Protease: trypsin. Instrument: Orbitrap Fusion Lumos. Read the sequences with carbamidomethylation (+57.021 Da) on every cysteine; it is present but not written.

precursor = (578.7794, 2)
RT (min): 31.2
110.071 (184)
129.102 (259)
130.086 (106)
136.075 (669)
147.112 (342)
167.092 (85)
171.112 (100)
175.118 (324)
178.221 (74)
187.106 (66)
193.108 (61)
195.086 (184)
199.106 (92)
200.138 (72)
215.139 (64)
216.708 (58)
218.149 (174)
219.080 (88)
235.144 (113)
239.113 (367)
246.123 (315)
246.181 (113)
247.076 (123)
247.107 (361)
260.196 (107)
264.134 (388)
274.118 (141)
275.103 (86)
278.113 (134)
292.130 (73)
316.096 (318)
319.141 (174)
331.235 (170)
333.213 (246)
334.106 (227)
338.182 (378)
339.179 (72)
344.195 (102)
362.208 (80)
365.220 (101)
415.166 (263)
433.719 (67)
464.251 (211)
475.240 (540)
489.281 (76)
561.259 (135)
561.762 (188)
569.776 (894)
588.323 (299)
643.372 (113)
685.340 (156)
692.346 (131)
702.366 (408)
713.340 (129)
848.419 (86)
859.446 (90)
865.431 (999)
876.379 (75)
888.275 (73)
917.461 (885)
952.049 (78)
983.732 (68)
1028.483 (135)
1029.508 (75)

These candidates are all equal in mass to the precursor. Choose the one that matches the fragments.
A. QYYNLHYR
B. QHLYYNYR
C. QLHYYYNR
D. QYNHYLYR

A, i.e. QYYNLHYR. Looking at matched b and y ions, we get 8 for A, 3 for B, 2 for C and 5 for D.

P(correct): 99%
Matched peaks: 175.118 [y1], 338.182 [y2], 475.240 [y3], 588.323 [y4], 702.366 [y5], 865.431 [y6], 1028.483 [y7], 292.130 [b2], 685.340 [y5-NH3], 274.118 [b2-H2O], 275.103 [b2-NH3], 264.134 [a2], 569.776 [p-H2O^2], 278.113 [int. YN], 110.071 [immonium H], 136.075 [immonium Y]